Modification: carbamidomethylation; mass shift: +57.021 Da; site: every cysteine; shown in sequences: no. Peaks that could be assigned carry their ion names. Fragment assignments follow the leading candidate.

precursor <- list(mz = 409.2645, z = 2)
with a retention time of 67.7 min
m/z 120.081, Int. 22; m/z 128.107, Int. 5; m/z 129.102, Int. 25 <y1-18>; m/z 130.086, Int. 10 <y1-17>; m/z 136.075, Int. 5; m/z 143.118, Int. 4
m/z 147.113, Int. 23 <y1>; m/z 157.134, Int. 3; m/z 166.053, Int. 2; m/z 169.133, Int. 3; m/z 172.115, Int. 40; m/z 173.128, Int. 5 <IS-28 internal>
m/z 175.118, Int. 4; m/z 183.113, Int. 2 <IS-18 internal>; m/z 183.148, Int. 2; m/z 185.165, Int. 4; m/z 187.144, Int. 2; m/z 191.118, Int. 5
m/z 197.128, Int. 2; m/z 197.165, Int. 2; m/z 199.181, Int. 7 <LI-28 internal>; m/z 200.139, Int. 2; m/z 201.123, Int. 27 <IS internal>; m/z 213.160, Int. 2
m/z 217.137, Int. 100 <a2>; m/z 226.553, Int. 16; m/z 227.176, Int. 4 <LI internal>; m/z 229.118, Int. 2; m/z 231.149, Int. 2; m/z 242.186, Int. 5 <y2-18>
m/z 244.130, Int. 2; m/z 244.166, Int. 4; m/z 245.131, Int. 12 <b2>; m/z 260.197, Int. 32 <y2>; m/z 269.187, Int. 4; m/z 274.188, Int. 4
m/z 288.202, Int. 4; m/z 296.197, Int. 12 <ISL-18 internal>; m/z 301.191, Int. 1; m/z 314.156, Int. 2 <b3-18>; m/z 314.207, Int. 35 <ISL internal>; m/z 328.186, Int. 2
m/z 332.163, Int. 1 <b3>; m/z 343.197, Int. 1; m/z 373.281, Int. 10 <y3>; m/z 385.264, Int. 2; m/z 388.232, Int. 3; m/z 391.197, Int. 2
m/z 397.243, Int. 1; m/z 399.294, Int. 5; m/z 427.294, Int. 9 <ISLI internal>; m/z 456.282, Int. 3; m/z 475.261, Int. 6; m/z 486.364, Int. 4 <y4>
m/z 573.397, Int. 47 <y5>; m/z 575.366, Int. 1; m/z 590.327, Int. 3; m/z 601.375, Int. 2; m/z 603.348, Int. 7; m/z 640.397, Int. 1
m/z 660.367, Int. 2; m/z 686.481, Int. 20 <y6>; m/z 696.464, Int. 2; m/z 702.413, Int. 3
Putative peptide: MISLILK, 99%
Elemental formula: C38H72N8O9S; Monoisotopic mass: 816.5143 Da; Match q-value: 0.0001; Organism: Fervidobacterium pennivorans; Observed mass: 816.514 Da; Residues the ladder does not order: none

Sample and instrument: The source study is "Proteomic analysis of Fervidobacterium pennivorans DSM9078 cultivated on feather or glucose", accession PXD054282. The sample is from Fervidobacterium pennivorans DSM 9078. Sample details: strain: DSM 9078; genome: CP003260. The protease here was trypsin. Instrument for these spectra: Orbitrap Exploris 480.